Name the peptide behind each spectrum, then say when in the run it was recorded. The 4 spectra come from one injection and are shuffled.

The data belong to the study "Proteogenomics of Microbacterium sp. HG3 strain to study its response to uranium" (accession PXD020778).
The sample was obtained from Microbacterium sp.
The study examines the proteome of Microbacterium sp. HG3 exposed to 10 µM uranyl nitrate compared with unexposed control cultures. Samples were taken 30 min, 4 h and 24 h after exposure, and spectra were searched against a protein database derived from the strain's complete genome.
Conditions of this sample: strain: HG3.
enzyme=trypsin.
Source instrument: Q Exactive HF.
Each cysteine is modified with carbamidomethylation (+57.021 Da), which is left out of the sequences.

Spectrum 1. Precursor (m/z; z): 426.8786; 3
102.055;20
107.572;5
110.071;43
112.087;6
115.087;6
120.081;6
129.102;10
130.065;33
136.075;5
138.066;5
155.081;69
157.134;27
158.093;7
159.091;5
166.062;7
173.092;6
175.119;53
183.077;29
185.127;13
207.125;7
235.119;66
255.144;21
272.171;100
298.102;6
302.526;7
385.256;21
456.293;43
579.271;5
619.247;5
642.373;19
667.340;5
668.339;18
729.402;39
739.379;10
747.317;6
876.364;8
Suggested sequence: EADPHSWAIPR (prob. 0.99)
Marked peaks:
- a1, 102.06
- immonium H, 110.07
- immonium R-NH3, 112.09
- int(AI-CO), 157.13
- y1-NH3, 158.09
- immonium W, 159.09
- a2, 173.09
- y1, 175.12
- b2-H2O, 183.08
- int(AI), 185.13
- int(PH-CO), 207.13
- int(PH), 235.12
- y2-NH3, 255.14
- y2, 272.17
- b3-H2O, 298.10
- y3, 385.26
- y4, 456.29
- int(PHSWA), 579.27
- b6-H2O, 619.25
- y5, 642.37
- y6, 729.40
- b8-H2O, 876.36
Recorded at 38.4 min

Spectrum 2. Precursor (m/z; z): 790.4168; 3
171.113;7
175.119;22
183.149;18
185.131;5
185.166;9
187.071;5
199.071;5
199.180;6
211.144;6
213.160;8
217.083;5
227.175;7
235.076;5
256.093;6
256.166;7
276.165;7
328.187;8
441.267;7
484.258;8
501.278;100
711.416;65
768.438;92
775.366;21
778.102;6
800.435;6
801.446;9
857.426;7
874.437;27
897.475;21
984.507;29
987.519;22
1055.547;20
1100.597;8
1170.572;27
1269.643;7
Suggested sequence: GLSM(+15.99)VDGVVLLVDASEGPLPQTR (prob. 0.99)
Marked peaks:
- b2, 171.11
- y1, 175.12
- int(PL-CO), 183.15
- int(VL-CO), 185.17
- int(DA), 187.07
- int(SE-H2O), 199.07
- int(LL-CO), 199.18
- int(PL), 211.14
- int(VL), 213.16
- int(SE), 217.08
- int(LL), 227.18
- int(SM(+15.99)), 235.08
- int(GVV), 256.17
- y2, 276.17
- int(LVD), 328.19
- int(LLVD), 441.27
- y4-NH3, 484.26
- y4, 501.28
- y6, 711.42
- y7, 768.44
- b8, 775.37
- b9, 874.44
- y8, 897.48
- y9, 984.51
- b10, 987.52
- y10, 1055.55
- b11, 1100.60
- y11, 1170.57
- y12, 1269.64
Recorded at 106.1 min

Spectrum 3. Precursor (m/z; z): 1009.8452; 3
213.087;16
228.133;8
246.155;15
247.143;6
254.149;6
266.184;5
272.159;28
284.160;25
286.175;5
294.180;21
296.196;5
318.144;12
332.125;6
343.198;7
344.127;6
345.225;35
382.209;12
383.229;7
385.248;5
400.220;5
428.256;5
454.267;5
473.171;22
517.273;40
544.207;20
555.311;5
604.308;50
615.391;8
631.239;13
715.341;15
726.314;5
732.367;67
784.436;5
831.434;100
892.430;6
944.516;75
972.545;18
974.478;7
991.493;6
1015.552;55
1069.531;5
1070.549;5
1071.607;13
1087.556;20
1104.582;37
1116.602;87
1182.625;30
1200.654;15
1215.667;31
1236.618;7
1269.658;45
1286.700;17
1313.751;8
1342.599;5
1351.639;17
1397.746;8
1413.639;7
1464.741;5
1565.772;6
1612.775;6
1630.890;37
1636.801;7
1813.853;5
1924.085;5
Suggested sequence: TVAAGPGPDRFLSPDMEAVTALVQSGDVAR (prob. 0.99)
Marked peaks:
- int(PD), 213.09
- int(VQ), 228.13
- y2, 246.16
- b3-H2O, 254.15
- b3, 272.16
- int(TAL), 286.18
- int(MEA), 332.13
- b4, 343.20
- int(PDM), 344.13
- y3, 345.23
- b5-H2O, 382.21
- b5, 400.22
- int(PDME), 473.17
- y5, 517.27
- int(PDMEA), 544.21
- y6, 604.31
- y7-NH3, 715.34
- y7, 732.37
- y8, 831.43
- y9, 944.52
- y10, 1015.55
- b11, 1069.53
- y11, 1116.60
- b12, 1182.63
- y12, 1215.67
- b13, 1269.66
- y13, 1286.70
- y14-H2O, 1397.75
- b16, 1612.78
Recorded at 101.3 min

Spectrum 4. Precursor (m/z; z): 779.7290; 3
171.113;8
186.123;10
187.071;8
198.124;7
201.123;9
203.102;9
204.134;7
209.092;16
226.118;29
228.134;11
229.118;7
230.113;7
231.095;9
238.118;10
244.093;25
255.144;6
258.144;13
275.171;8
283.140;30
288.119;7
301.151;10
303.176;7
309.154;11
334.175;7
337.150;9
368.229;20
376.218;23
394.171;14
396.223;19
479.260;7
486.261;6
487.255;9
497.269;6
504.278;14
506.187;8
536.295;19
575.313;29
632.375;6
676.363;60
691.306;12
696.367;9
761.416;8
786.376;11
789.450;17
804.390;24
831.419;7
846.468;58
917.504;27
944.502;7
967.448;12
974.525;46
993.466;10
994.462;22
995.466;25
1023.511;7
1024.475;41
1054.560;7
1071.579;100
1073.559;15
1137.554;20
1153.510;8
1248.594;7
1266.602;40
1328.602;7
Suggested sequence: GGEFDGKIYGIEPGAGLTAQTQK (prob. 0.99)
Marked peaks:
- int(GI), 171.11
- int(GK), 186.12
- int(GE), 187.07
- int(PGA), 226.12
- int(QT), 230.11
- b3, 244.09
- y2-NH3, 258.14
- y2, 275.17
- int(PGAG), 283.14
- int(DGK), 301.15
- int(IYG), 334.18
- b7-H2O 2+, 337.15
- y3, 376.22
- int(PGAGL), 396.22
- y4-H2O, 486.26
- y4-NH3, 487.26
- int(PGAGLT), 497.27
- y4, 504.28
- b5, 506.19
- y11 2+, 536.30
- y5, 575.31
- y6, 676.36
- b7, 691.31
- b8-H2O, 786.38
- y7, 789.45
- b8, 804.39
- b17 2+, 831.42
- y8, 846.47
- y9, 917.50
- b9, 967.45
- y10, 974.53
- b10, 1024.48
- y11-NH3, 1054.56
- y11, 1071.58
- b11, 1137.55
- b12-H2O, 1248.59
- b12, 1266.60
Recorded at 63.4 min